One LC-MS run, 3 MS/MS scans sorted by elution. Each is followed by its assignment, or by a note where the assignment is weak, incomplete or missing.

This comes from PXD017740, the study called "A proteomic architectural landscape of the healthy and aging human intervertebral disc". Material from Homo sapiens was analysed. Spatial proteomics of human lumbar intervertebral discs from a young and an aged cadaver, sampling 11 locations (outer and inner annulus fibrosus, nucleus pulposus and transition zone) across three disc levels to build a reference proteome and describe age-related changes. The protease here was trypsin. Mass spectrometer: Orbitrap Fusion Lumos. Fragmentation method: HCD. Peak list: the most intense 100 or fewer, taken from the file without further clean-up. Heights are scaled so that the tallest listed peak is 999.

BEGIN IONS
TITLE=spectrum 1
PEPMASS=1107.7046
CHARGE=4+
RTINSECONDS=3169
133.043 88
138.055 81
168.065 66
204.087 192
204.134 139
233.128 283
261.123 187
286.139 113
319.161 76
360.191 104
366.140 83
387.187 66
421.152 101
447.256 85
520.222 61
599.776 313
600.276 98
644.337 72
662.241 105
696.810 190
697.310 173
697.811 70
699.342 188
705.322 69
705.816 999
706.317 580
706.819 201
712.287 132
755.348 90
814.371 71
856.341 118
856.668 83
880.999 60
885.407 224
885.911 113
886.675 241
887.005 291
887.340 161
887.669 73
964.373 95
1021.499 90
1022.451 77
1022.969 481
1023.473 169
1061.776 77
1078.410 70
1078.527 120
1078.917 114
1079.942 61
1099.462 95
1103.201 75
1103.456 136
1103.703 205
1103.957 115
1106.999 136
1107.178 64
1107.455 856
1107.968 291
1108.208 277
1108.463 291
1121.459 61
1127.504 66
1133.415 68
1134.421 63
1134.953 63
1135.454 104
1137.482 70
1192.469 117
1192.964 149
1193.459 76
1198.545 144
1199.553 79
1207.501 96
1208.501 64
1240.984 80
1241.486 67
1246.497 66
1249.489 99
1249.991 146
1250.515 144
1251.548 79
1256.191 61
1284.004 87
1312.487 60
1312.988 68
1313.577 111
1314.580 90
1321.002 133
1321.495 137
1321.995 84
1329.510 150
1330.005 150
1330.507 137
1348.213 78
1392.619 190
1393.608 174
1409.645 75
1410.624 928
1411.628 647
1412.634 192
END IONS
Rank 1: IGDTC(cam)DNNQDIDEDGHQNNLDNC(cam)PYVPN(deam)ANQADHDKDGK picked at isotope +1
Probability correct: 85%
Next best: anything else, probability 15%
PTMs: carbamidomethylation on C5, carbamidomethylation on C23 and deamidation on N28; Protein match: Thrombospondin-1 (THBS1, P07996)
Matched peaks: y2 at 204.134 | y3 at 319.161 | y4 at 447.256 | y6 at 699.342 | y7 at 814.371 | y8 at 885.407 | y10 at 1127.504 | y11 at 1198.545 | y11^2 at 599.776 | y12 at 1313.577 | y13 at 1410.624 | y13^2 at 705.816 | y14^2 at 755.348 | y18^2 at 1022.451 | b3 at 286.139 | b4 at 387.187 | b6 at 662.241 | b10 at 1133.415 | b11 at 1246.497 | b17^2 at 964.373 | b19^2 at 1078.410 | b20^2 at 1134.953 | b21^2 at 1192.469 | b22^2 at 1249.489 | b23^2 at 1329.510 | y13-H2O at 1392.619 | y13-H2O^2 at 696.810 | b22-NH3^2 at 1240.984 | b23-NH3^2 at 1321.002 | parent-NH3^4 at 1103.201 | parent^4 at 1107.455 | internal-PY-CO at 233.128 | internal-PY at 261.123 | internal-PYV at 360.191 | internal-C(cam)PY at 421.152 | internal-C(cam)PYV at 520.222 | C(cam) immonium at 133.043 | y11^2 13C at 600.276 | y13-H2O^2 13C at 697.310 | y13-H2O^2 13C2 at 697.811 | y13^2 13C at 706.317 | y13^2 13C2 at 706.819 | b19^2 13C at 1078.917 | parent-NH3^4 13C at 1103.456 | parent-NH3^4 13C2 at 1103.703 | parent-NH3^4 13C3 at 1103.957 | b10 13C at 1134.421 | b20^2 13C at 1135.454 | b21^2 13C at 1192.964 | b21^2 13C2 at 1193.459 | y11 13C at 1199.553 | b22-NH3^2 13C at 1241.486 | b22^2 13C at 1249.991 | y12 13C at 1314.580 | b23-NH3^2 13C at 1321.495 | b23-NH3^2 13C2 at 1321.995 | b23^2 13C at 1330.005 | b23^2 13C2 at 1330.507 | y13 13C at 1411.628 | y13 13C2 at 1412.634

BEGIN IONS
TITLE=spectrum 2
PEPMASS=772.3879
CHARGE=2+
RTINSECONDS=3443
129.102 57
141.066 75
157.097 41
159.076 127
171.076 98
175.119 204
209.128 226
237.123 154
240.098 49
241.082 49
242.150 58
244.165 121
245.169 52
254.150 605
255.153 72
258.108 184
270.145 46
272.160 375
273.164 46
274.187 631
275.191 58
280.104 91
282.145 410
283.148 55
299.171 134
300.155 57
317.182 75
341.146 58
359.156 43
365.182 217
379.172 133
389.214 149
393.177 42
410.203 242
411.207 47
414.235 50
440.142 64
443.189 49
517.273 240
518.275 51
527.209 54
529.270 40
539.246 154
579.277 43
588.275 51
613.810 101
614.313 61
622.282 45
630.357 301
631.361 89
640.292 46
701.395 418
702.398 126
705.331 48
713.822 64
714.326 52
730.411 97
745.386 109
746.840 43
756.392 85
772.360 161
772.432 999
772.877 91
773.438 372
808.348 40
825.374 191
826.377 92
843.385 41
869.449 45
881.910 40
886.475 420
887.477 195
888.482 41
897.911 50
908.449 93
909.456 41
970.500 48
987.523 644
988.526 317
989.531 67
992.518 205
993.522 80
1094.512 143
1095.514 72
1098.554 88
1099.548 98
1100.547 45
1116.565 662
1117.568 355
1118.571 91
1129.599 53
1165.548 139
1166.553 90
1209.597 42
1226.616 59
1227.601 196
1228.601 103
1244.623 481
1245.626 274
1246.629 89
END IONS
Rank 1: (cam)-ELQETNAALQDVR
Probability correct: 45%
Next best: E(cam)LQETNAALQDVR, probability 40%; anything else, probability 15%
Protein match: Cartilage oligomeric matrix protein (COMP, P49747)
Matched peaks (first sequence): y1 at 175.119 | y2 at 274.187 | y3 at 389.214 | y4 at 517.273 | y5 at 630.357 | y6 at 701.395 | y8 at 886.475 | y9 at 987.523 | y10 at 1116.565 | y11 at 1244.623 | b2 at 300.155 | b7 at 843.385 | y8-NH3 at 869.449 | y9-NH3 at 970.500 | y10-H2O at 1098.554 | y10-NH3 at 1099.548 | y11-H2O at 1226.616 | y11-NH3 at 1227.601 | y11-H2O^2 at 613.810 | b2-H2O at 282.145 | b3-H2O at 410.203 | b4-H2O at 539.246 | b5-H2O at 640.292 | b7-H2O at 825.374 | a1 at 159.076 | a2 at 272.160 | internal-QE-H2O at 240.098 | internal-LQ at 242.150 | internal-QE at 258.108 | internal-QET-H2O at 341.146 | internal-QET at 359.156 | a2 13C at 273.164 | y2 13C at 275.191 | b2-H2O 13C at 283.148 | b3-H2O 13C at 411.207 | y4 13C at 518.275 | y11-H2O^2 13C at 614.313 | y5 13C at 631.361 | y6 13C at 702.398 | b7-H2O 13C at 826.377 | y8 13C at 887.477 | y8 13C2 at 888.482 | y9 13C at 988.526 | y9 13C2 at 989.531 | y10-NH3 13C at 1100.547 | y10 13C at 1117.568 | y10 13C2 at 1118.571 | y11-NH3 13C at 1228.601 | y11 13C at 1245.626 | y11 13C2 at 1246.629

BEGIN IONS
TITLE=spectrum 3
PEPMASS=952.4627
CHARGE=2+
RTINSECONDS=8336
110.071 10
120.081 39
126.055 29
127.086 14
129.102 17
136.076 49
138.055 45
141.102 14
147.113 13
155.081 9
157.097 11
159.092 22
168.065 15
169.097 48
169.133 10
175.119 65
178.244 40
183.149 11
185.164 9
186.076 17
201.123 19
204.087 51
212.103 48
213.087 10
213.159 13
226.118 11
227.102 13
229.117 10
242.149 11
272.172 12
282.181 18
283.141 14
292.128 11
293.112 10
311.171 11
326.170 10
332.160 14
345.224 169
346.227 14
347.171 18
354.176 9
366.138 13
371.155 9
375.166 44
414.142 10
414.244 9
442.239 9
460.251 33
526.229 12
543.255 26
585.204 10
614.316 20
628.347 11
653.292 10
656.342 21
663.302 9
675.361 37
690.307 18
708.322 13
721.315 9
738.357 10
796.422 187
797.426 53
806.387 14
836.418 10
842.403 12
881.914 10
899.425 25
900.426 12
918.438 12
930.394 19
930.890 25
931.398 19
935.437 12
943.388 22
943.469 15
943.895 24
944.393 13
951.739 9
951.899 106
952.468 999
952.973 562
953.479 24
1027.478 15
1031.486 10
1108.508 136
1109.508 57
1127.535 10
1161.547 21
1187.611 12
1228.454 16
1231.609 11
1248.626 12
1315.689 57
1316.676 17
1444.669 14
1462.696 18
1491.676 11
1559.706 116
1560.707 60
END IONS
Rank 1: LVVTFVDPSGEFMDAVR with a sodium ion in place of a proton (+21.982 Da); the site is not settled
Probability correct: 40%
Next best: anything else, probability 60%
Matched peaks: y1 at 175.119 | y3 at 345.224 | y4 at 460.251 | y6 at 738.357 | y10 at 1108.508 | b2 at 213.159 | b7 at 796.422 | b13 at 1444.669 | b14 at 1559.706 | y4-H2O at 442.239 | a2 at 185.164 | parent^2 at 952.468 | internal-PSGE at 371.155 | F immonium at 120.081 | y3 13C at 346.227 | b7 13C at 797.426 | parent^2 13C at 952.973 | parent^2 13C2 at 953.479 | y10 13C at 1109.508 | b14 13C at 1560.707